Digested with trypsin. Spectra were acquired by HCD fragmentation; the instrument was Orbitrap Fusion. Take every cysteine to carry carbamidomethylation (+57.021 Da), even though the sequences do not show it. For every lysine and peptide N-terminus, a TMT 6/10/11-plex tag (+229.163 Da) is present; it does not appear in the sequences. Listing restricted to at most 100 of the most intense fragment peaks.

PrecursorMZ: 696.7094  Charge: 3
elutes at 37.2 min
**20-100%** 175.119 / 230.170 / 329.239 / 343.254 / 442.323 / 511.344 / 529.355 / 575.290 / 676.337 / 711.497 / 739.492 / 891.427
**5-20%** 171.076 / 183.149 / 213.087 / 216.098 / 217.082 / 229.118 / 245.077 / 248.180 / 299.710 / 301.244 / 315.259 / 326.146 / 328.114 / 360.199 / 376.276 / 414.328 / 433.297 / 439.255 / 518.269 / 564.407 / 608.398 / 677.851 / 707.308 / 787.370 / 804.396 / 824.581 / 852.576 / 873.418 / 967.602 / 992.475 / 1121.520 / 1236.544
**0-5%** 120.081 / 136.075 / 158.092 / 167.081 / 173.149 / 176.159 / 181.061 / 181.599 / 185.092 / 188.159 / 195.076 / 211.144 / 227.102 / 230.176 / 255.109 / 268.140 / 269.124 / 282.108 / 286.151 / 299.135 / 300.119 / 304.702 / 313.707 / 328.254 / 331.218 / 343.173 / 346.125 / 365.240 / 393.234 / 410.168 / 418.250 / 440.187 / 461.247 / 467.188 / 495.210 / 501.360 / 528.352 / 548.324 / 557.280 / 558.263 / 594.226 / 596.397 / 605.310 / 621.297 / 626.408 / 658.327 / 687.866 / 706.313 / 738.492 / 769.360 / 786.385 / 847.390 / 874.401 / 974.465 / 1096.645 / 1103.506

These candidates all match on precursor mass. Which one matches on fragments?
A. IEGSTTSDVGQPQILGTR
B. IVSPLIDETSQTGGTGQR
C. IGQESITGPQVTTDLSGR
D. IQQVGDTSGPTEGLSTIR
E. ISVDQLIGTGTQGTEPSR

The peptide is IVSPLIDETSQTGGTGQR (B). b and y ions matched to peaks: 2 for A, 19 for B, 2 for C, 2 for D and 3 for E.

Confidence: 0.99
Peak annotations: {"158.092": "y1-NH3", "167.081": "int. SP-H2O", "175.119": "y1", "183.149": "int. PL-CO", "185.092": "int. SP", "211.144": "int. PL", "216.098": "int. SQ", "217.082": "int. DE-CO", "229.118": "int. ID", "230.170": "intact tag", "245.077": "int. DE", "286.151": "y2-NH3", "315.259": "a1", "328.114": "int. DET-H2O", "343.173": "y3-NH3", "343.254": "b1", "346.125": "int. DET", "360.199": "y3", "414.328": "a2", "439.255": "int. PLID", "442.323": "b2", "461.247": "y4", "501.360": "a3", "511.344": "b3-H2O", "518.269": "y5", "529.355": "b3", "557.280": "y6-H2O", "558.263": "y6-NH3", "575.290": "y6", "608.398": "b4-H2O", "626.408": "b4", "658.327": "y7-H2O", "676.337": "y7", "711.497": "a5", "739.492": "b5", "786.385": "y8-H2O", "787.370": "y8-NH3", "804.396": "y8", "824.581": "a6", "852.576": "b6", "873.418": "y9-H2O", "874.401": "y9-NH3", "891.427": "y9", "967.602": "b7", "974.465": "y10-H2O", "992.475": "y10", "1096.645": "b8", "1103.506": "y11-H2O", "1121.520": "y11", "1236.544": "y12"}